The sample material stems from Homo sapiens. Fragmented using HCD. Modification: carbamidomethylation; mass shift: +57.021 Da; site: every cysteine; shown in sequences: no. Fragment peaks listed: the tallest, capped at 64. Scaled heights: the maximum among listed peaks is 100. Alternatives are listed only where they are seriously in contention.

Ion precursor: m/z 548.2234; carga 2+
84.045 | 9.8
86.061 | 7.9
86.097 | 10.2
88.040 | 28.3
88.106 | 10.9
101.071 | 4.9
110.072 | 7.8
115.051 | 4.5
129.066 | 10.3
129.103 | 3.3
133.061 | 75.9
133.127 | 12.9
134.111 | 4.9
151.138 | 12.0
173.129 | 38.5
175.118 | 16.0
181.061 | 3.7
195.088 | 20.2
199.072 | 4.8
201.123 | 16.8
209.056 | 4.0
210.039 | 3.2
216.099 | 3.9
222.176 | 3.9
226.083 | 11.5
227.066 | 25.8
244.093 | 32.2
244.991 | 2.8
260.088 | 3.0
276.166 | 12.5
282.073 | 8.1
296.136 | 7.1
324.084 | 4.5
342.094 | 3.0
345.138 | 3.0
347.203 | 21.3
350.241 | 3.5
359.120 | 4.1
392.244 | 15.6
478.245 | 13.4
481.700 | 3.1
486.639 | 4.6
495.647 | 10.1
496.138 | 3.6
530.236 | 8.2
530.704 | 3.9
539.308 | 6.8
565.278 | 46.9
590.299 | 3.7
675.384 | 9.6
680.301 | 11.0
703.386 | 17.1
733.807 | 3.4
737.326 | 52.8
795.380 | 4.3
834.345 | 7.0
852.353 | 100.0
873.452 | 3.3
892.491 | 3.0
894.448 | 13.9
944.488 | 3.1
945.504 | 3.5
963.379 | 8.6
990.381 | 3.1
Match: DQDGDSMATR
Posterior probability: 99%
Alternative assignments: nothing close
Chemical formula: C40H66N14O20S; Calculated monoisotopic mass: 1094.4299 Da; Intensity explained: 51%; Organism: Homo sapiens; Precursor neutral mass: 1094.432 Da
Peaks accounted for: 175.12 y1 | 276.17 y2 | 347.20 y3 | 478.25 y4 | 565.28 y5 | 680.30 y6 | 737.33 y7 | 852.35 y8 | 244.09 b2 | 359.12 b3 | 834.35 y8-18 | 963.38 y9-17 | 481.70 y9-18^2 | 226.08 b2-18 | 227.07 b2-17 | 342.09 b3-17 | 88.04 a1 | 216.10 a2 | 260.09 GDS internal | 84.05 immonium Q-17 | 101.07 immonium Q